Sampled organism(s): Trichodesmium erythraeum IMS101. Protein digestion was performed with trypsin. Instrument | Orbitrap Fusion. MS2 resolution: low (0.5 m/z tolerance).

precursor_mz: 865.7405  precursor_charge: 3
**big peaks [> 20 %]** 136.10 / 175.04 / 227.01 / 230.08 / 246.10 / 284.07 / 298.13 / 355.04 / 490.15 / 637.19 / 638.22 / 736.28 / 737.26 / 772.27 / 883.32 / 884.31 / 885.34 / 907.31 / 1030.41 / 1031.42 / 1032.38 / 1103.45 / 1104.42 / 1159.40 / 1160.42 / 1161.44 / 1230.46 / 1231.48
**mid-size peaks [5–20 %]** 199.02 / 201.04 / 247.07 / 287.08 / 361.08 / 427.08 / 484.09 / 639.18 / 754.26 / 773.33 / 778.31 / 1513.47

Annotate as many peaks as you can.
175.04	y1 +R
246.10	y2 +A
361.08	y3 +D
490.15	y4 +E
637.19	y5 +F
736.28	y6 +V
883.32	y7 +F
1030.41	y8 +F
1159.40	y9 +E
1230.46	y10 +A
1513.47	y13 +GPE
230.08	b2 +TQ
287.08	b3 +G
201.04	b4++ +I
772.27	b8
754.26	b8-H2O
907.31	a9
136.10	Imm-Y
638.22	y5 iso1
737.26	y6 iso1
773.33	b8 iso1
884.31	y7 iso1
1031.42	y8 iso1
1160.42	y9 iso1
1231.48	y10 iso1

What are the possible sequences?
TQGIGDTVYFGPEAEFFVFEDAR (99%)

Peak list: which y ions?
y1, y2, y3, y4, y5, y6, y7, y8, y9, y10 and y13.

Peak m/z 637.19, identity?
It is y5 at m/z 637.19: the last 5 residues (FEDAR), charge 1+.